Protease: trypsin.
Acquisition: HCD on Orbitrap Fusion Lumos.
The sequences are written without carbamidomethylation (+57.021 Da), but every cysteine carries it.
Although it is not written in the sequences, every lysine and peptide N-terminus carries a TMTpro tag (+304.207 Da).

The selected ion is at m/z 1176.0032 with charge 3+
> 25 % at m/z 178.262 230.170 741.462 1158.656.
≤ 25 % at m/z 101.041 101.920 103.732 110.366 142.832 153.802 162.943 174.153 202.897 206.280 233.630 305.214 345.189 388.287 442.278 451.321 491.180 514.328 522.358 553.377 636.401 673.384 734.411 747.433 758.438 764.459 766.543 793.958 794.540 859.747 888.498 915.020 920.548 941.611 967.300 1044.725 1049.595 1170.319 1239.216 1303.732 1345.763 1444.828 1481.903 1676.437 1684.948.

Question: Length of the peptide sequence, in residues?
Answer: It has 22 residues.

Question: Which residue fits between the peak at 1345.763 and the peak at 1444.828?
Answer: Difference 99.065, in line with valine (V) (residue mass 99.068).

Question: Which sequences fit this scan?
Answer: GKFTTSDVAAIETDKEGVQNAK (0.99)

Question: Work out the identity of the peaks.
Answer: 451.32 y1, 522.36 y2, 636.40 y3, 764.46 y4, 920.55 y6, 1049.60 y7, 1481.90 y8, 794.54 b2, 941.61 b3, 1345.76 b7, 673.38 b7^2+, 1444.83 b8, 758.44 b9^2+, 793.96 b10^2+, 915.02 b12^2+, 1239.22 b15^2+, 1303.73 b16^2+, 747.43 y4-17, 766.54 a2, 1170.32 precursor-17^3+, 305.21 cleaved tag

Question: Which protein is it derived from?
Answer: Hexokinase-1 (Hk1, P17710), residues 388 to 409.

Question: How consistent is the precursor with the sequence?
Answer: We calculate m/z 1176.0017, so the error is +1.3 ppm.

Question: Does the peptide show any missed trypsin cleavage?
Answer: 2; cleavage was missed after K2 and K15.